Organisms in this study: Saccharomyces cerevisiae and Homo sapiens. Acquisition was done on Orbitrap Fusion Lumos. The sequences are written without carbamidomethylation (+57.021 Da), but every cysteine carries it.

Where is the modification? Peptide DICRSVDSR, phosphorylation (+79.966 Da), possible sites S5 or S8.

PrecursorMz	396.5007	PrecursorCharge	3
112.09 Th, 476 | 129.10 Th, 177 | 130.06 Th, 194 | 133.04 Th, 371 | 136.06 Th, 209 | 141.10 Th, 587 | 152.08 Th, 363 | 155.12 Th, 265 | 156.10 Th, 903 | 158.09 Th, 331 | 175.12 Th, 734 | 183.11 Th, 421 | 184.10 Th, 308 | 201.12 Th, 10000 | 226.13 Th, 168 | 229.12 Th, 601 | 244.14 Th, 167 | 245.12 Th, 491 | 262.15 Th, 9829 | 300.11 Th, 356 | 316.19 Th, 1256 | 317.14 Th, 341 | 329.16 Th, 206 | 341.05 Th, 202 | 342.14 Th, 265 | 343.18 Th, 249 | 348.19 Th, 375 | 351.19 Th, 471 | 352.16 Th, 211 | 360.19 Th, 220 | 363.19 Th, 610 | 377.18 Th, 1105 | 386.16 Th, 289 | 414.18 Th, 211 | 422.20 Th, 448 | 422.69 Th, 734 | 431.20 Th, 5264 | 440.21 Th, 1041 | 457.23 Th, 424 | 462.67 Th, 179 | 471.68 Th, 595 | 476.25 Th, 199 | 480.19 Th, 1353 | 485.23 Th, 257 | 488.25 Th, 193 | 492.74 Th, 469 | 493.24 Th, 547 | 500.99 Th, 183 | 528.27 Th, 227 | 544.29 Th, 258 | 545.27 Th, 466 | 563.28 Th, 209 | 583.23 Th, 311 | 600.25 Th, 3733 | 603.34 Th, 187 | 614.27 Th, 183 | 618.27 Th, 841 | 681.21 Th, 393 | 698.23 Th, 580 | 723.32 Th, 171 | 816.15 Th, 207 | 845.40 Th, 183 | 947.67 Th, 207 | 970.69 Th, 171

Supporting ion data: y2 at 262.15, y3 at 377.18 and y4 at 476.25. Fit: S5, not S8. Result: site S5, DICRS(ph)VDSR.

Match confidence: very high
Marked peaks: y1 175.12 | y2 262.15 | y3 377.18 | y4 476.25 | y7 2+ 480.19 | b2 229.12 | y1-NH3 158.09 | y2-H2O 244.14 | y2-NH3 245.12 | y6-H3PO4 2+ 351.19 | y7-H3PO4 2+ 431.20 | y7-NH3 2+ 471.68 | b5-H3PO4 614.27 | a2 201.12 | internal-CR 317.14 | immonium R-NH3 112.09 | immonium C(cam) 133.04